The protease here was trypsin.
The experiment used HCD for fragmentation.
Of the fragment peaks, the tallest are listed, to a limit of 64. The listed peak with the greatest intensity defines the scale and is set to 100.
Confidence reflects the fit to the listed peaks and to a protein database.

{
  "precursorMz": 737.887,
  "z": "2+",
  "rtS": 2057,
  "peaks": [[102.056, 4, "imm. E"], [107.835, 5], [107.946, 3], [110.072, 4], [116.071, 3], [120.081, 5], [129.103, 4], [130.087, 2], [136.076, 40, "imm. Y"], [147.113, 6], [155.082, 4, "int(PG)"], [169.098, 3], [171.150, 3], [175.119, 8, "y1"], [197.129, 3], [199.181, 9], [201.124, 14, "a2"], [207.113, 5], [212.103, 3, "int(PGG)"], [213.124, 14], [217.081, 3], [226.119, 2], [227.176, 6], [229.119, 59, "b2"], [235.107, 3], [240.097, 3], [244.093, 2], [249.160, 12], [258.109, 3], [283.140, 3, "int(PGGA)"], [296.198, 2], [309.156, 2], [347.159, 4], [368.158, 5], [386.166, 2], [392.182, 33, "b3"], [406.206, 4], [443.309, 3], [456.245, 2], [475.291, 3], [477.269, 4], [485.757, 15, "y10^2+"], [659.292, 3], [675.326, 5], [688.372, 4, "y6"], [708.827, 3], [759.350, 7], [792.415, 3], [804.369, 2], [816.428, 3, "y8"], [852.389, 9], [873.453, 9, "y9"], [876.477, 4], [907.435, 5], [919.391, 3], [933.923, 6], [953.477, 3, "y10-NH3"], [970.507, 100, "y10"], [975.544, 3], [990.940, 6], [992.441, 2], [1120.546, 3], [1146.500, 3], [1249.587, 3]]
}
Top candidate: VEYIPGGAAQNSLR (0.99)
Chemical formula: C64H103N19O21; Monoisotopic mass: 1473.7576 Da; Explained intensity: 60%; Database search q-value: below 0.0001; Observed mass: 1473.759 Da; Stretches of unproven order: V1-E2, G7-A8, A9-L13